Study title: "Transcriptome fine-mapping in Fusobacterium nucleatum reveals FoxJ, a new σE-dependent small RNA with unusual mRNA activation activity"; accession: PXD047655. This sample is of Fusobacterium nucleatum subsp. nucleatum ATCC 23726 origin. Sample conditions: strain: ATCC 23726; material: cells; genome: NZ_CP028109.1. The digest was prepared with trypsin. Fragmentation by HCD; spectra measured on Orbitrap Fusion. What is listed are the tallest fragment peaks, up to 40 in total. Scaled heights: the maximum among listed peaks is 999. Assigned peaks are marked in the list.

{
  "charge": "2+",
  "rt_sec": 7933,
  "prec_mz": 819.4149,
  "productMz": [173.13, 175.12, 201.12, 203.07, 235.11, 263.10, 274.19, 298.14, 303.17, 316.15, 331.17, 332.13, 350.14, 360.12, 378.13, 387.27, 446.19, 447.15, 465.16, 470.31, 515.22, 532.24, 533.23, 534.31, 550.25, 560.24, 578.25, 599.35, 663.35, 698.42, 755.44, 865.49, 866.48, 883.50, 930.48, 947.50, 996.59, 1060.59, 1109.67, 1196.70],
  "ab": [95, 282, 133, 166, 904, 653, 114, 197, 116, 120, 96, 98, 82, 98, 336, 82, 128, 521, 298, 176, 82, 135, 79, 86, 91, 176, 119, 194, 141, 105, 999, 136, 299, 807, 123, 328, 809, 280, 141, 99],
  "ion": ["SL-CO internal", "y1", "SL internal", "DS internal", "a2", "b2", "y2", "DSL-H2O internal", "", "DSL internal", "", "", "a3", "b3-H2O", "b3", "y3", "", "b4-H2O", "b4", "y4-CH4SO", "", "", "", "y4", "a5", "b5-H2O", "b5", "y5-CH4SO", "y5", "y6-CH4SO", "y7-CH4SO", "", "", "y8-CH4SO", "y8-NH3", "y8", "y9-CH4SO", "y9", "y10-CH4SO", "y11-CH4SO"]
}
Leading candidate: DFDSLLQGVEM[Oxidation]IVR
Certainty: secure, 99%
PTMs: oxidation on M11
Molecular formula: C71H116N18O24S
Bonds covered: 10 of 13
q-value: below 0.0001
From protein: Protein GrpE (grpE, Q8RH07)
Position in protein: 120-133
Organism: Fusobacterium nucleatum